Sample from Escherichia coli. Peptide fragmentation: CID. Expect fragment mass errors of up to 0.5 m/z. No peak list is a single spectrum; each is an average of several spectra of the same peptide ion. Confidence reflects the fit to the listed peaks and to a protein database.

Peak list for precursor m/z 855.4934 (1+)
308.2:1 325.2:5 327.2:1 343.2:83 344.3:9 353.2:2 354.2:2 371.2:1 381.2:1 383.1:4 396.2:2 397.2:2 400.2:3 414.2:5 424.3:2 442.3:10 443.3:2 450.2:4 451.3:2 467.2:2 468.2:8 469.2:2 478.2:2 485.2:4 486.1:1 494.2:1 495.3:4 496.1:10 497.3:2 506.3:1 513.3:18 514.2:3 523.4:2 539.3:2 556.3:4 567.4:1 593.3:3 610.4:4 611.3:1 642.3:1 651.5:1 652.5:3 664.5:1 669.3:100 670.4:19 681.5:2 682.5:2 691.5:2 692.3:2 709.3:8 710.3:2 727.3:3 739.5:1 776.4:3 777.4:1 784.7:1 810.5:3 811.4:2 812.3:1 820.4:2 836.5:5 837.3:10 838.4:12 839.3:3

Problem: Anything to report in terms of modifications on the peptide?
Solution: Modifications to report: none.

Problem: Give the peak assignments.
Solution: [(343.2, "y3"), (442.3, "y4"), (669.3, "y6"), (513.3, "b5"), (838.4, "prec-NH3"), (443.3, "y4 13C"), (514.2, "b5 13C"), (670.4, "y6 13C")]

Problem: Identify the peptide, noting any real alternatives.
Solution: ADLNVPVK
Estimated probability: 99%
Also possible: none found

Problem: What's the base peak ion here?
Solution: m/z 669.3 is labelled y6, which refers to the last 6 residues (LNVPVK), charge 1+.